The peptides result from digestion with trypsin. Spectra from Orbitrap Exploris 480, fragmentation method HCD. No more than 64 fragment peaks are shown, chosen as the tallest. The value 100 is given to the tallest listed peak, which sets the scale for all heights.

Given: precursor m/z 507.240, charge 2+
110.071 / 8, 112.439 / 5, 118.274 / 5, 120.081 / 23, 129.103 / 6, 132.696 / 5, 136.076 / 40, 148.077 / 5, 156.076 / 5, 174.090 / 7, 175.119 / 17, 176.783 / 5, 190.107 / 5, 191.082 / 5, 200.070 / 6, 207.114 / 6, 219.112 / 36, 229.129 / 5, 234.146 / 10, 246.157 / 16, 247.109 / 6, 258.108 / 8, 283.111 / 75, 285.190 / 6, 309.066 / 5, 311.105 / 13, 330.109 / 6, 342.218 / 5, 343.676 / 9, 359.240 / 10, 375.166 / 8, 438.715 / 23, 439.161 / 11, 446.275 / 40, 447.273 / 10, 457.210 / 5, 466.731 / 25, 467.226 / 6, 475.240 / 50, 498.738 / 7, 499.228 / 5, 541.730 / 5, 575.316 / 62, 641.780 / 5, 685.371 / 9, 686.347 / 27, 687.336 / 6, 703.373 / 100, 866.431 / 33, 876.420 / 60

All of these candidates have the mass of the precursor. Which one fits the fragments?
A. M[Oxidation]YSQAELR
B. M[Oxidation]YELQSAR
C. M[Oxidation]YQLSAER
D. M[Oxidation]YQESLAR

Chosen: D (M[Oxidation]YQESLAR). Matches among the b and y ions: 4 for A, 5 for B, 6 for C and 9 for D.

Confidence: very high, 99%
Fragment assignments: y(6) at 703.373, a(2) at 283.111, y(5) at 575.316, precursor-CH4SO++ at 475.240, y(4) at 446.275, immonium Y at 136.076, y(7) at 866.431, y(6)-NH3 at 686.347, y(1) at 175.119, y(2) at 246.157, b(2) at 311.105, b(3) at 439.161, y(3) at 359.240, y(6)-H2O at 685.371, y(6)-NH3++ at 343.676, b(3)-CH4SO at 375.166, internal QE at 258.108, b(2)-CH4SO at 247.109, y(2)-NH3 at 229.129, y(3)-NH3 at 342.218